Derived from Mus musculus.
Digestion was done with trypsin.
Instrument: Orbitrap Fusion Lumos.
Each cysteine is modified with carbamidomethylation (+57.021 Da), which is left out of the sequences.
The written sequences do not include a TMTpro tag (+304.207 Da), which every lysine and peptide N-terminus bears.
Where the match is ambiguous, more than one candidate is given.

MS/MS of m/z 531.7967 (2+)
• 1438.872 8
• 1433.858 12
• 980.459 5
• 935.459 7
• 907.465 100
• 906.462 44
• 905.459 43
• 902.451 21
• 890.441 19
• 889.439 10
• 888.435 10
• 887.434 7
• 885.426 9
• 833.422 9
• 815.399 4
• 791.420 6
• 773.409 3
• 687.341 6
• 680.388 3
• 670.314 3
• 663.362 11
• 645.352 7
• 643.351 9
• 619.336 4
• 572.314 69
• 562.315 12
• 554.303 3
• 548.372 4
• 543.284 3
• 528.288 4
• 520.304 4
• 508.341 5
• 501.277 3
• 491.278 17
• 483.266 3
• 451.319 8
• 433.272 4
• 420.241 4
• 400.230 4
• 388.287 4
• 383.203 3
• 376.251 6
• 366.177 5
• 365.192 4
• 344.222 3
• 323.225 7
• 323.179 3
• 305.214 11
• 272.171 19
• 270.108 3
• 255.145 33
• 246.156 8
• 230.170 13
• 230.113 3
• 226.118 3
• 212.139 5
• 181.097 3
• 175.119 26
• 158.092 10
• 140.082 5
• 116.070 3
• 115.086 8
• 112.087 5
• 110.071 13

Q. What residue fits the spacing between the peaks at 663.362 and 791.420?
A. The spacing of 128.058 matches glutamine (Q), whose residue mass is 128.059.

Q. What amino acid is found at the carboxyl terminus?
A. It is arginine (R).

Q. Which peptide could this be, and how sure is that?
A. ADATQPR (prob. 99%)

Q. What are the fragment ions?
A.
imm(R-17)	112.087
y1-17	158.092
y1	175.119
y2-17	255.145
y2	272.171
whole tag	305.214
b1	376.251
y3-17	383.203
y3	400.230
y4-18	483.266
b2	491.278
y4	501.277
y5-18	554.303
b3	562.315
y5	572.314
b4-18	645.352
b4	663.362
y6-17	670.314
y6	687.341
b5-18	773.409
b5	791.420

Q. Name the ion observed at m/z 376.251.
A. m/z 376.251 = b1; the first residue (A), charge 1+.

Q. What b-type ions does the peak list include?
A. b1, b2, b3, b4 and b5.

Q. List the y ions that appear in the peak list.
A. y1, y2, y3, y4, y5 and y6.